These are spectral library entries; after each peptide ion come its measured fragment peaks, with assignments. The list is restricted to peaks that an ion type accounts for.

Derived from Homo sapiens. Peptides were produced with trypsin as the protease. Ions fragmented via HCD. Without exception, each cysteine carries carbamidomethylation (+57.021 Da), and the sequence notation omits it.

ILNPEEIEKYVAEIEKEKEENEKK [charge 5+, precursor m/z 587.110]
1033.512 [12] "y8"
933.477 [12] "y15^2+"
904.466 [8] "y7"
851.945 [17] "y14^2+"
802.411 [30] "y13^2+"
776.373 [12] "y6"
766.893 [10] "y12^2+"
758.370 [10] "y6-18"
702.368 [15] "y11^2+"
647.334 [7] "y5"
645.827 [8] "y10^2+"
581.308 [7] "y9^2+"
469.230 [8] "internal PEEI"
356.145 [24] "internal PEE"
275.207 [16] "y2"
258.145 [10] "internal EK"
243.134 [9] "internal EI"
240.134 [34] "internal EK-18"
228.135 [12] "internal LN"
227.175 [25] "b2"
227.102 [21] "internal PE"
215.139 [10] "internal EI-28"
201.087 [9] "internal AE"
199.180 [61] "a2"
199.108 [20] "internal PE-28"
147.113 [17] "y1"
136.076 [55] "immonium Y"
130.086 [13] "y1-17"
129.102 [100] "y1-18"
102.055 [15] "immonium E"
Confidence: 99%

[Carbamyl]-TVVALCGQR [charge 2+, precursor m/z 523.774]
902.487 [6] "y8"
803.419 [33] "y7"
704.350 [73] "y6"
633.313 [39] "y5"
520.230 [33] "y4"
503.202 [8] "y4-17"
414.234 [12] "b4"
360.199 [15] "y3"
343.199 [29] "b3"
244.129 [36] "b2"
226.118 [100] "b2-18"
175.119 [35] "y1"
171.113 [7] "internal VA"
145.061 [14] "b1"
143.118 [8] "internal VA-28"
133.043 [7] "immonium C(cam)"
101.071 [15] "immonium Q"
86.097 [94] "immonium L/I"
84.045 [11] "immonium Q-17"
74.061 [13] "immonium T"
Confidence: 99%